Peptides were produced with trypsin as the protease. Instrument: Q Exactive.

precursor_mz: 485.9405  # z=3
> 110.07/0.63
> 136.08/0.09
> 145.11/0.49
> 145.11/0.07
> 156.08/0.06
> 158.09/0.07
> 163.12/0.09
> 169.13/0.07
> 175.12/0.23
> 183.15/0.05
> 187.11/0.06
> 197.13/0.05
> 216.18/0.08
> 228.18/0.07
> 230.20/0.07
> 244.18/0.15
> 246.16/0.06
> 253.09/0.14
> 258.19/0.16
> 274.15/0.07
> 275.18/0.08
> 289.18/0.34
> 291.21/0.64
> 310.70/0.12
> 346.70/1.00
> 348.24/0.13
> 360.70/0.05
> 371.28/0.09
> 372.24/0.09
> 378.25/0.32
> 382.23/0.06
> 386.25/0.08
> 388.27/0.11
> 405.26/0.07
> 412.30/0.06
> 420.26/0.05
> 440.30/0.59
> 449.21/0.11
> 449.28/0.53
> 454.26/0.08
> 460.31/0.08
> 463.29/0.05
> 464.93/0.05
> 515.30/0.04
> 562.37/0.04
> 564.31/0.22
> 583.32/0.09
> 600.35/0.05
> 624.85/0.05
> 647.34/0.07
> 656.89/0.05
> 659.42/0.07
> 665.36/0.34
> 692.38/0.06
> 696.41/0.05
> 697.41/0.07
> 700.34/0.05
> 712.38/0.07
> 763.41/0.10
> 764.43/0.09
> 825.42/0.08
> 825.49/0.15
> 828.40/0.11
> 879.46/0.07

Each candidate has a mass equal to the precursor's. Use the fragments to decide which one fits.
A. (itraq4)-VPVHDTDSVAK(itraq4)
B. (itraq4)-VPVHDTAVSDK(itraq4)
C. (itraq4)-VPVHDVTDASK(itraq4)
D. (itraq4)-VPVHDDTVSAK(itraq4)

The peptide is (itraq4)-VPVHDVTDASK(itraq4) (C). The b and y ions that match come to 8 for A, 8 for B, 12 for C and 9 for D.

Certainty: secure, 99%
Peak annotations: 110.07 immonium H | 145.11 tag ion | 169.13 PV-CO internal | 197.13 PV internal | 216.18 a1 | 244.18 b1 | 253.09 HD internal | 289.18 b4(2+) | 291.21 y1 | 346.70 b5(2+) | 378.25 y2 | 412.30 a3 | 440.30 b3 | 449.21 PVHD internal | 449.28 y3 | 564.31 y4 | 665.36 y5 | 692.38 b5 | 764.43 y6 | 879.46 y7